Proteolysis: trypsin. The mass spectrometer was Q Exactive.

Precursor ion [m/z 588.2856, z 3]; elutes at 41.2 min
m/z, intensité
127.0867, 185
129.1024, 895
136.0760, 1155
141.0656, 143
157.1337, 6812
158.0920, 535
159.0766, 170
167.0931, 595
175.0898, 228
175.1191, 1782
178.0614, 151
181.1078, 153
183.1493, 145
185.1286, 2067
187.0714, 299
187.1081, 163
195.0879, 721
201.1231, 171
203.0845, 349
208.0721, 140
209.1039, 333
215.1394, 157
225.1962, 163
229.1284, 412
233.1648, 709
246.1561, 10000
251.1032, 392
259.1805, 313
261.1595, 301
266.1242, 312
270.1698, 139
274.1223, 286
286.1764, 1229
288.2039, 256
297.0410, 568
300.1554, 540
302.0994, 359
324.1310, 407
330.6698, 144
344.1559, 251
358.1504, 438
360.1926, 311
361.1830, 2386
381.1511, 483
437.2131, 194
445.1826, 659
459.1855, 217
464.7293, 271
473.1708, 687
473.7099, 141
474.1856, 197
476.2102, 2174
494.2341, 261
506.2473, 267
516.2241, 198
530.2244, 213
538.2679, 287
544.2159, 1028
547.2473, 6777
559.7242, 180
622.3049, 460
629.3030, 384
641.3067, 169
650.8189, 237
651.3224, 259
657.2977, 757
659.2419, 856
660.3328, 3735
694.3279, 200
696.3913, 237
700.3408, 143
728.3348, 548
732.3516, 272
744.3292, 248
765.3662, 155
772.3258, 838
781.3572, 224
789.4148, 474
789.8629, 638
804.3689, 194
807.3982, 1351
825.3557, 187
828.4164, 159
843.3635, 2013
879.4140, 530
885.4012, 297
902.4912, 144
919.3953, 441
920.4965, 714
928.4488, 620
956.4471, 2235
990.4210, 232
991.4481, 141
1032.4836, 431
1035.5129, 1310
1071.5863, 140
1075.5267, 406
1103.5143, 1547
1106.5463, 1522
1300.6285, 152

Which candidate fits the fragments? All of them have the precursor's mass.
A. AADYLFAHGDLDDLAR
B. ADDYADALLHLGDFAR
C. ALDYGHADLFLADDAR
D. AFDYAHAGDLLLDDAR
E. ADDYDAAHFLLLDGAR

C, sequence ALDYGHADLFLADDAR.

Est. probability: 99%
Assignments: y2 (246.1561), a2 (157.1337), y5 (547.2473), y6 (660.3328), y3 (361.1830), b9 (956.4471), y4 (476.2102), b2 (185.1286), b8 (843.3635), y1 (175.1191), b10 (1103.5143), y10 (1106.5463), y7 (807.3982), y9 (1035.5129), imm. Y (136.0760), b6 (657.2977), int(GH) (195.0879), int(LF-28) (233.1648), y14(2+) (789.8629), a9 (928.4488), int(GH-28) (167.0931), b7 (728.3348), b3 (300.1554), y1-17 (158.0920), int(GHAD) (381.1511), y11(2+) (622.3049), int(YGH) (358.1504), y2-17 (229.1284), int(HAD) (324.1310), a10 (1075.5267), a6 (629.3030), int(ADD) (302.0994), int(HA) (209.1039), int(GHA) (266.1242), int(LF) (261.1595), int(AD) (187.0714), y13(2+) (732.3516), y12(2+) 13C (651.3224), y3-17 (344.1559), y12(2+) (650.8189), y14-17(2+) (781.3572), y4-17 (459.1855), y5-17 (530.2244), int(HADL) (437.2131), b8-18 (825.3557), int(AD-28) (159.0766), int(HA-28) (181.1078), y12 (1300.6285), y6(2+) (330.6698), a7 (700.3408)